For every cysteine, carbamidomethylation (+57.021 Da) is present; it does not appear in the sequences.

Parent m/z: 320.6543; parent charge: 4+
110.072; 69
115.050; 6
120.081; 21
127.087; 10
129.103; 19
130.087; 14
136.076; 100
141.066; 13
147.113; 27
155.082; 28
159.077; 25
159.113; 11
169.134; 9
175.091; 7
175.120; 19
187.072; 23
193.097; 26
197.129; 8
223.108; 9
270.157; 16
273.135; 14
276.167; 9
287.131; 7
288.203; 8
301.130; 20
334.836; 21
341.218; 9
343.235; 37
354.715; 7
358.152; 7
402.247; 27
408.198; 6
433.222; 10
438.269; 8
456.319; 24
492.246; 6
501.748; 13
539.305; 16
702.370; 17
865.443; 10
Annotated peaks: 110.072 immonium H | 115.050 b2 | 136.076 immonium Y | 175.120 y1 | 270.157 y4²⁺ | 273.135 int(YH-CO) | 288.203 y2 | 301.130 int(YH) | 334.836 y7³⁺ | 358.152 int(GYH) | 402.247 y3 | 408.198 y9³⁺ | 433.222 y6²⁺ | 501.748 y7²⁺ | 539.305 y4 | 702.370 y5
Top hit: GGYHYYHNLR
Probability: 99%
Calculated mass: 1278.5894 Da | Matched intensity: 50% | Backbone bonds with an ion: 9 of 9 | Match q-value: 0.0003 | Precursor neutral mass: 1278.588 Da

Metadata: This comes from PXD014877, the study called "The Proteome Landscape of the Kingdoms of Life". Sample conditions: organism: Gallus gallus; fraction: high-pH fraction 7. Cleaved with trypsin. Spectra from Q Exactive, fragmentation method HCD.